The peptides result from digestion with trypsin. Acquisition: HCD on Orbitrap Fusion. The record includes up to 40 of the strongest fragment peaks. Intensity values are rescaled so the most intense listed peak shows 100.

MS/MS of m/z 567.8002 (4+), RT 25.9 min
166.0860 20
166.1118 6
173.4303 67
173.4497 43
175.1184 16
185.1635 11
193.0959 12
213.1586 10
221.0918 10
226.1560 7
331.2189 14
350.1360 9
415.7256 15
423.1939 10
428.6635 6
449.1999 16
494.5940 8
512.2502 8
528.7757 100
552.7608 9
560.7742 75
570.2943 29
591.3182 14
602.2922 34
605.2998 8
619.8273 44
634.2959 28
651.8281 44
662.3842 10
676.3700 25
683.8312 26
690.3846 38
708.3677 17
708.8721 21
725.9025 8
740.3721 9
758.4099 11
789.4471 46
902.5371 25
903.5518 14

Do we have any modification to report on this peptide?
Yes. Reportable: oxidation on M10 and oxidation on M14.

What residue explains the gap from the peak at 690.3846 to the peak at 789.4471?
A residue mass of 99.0684, that of valine (V), matches the observed gap of 99.0625.

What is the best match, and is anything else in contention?
LKGYEVVIVM(ox)PETM(ox)SVERR - very high, 99%

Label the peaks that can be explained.
175.1184 (y1+); 331.2189 (y2+); 166.1118 (y2++); 512.2502 (y8++); 560.7742 (y9++); 634.2959 (y10++); 423.1939 (y10+++); 683.8312 (y11++); 740.3721 (y12++); 591.3182 (b5+); 690.3846 (b6+); 789.4471 (b7+); 902.5371 (b8+); 528.7757 (y9-CH4SO++); 602.2922 (y10-CH4SO++); 651.8281 (y11-CH4SO++); 708.3677 (y12-CH4SO++); 662.3842 (a6+); 350.1360 (GYE internal); 708.8721 (y12-CH4SO++ 13C)

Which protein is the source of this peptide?
Cysteine synthase (cysK, Q186F0), residues 85 to 103.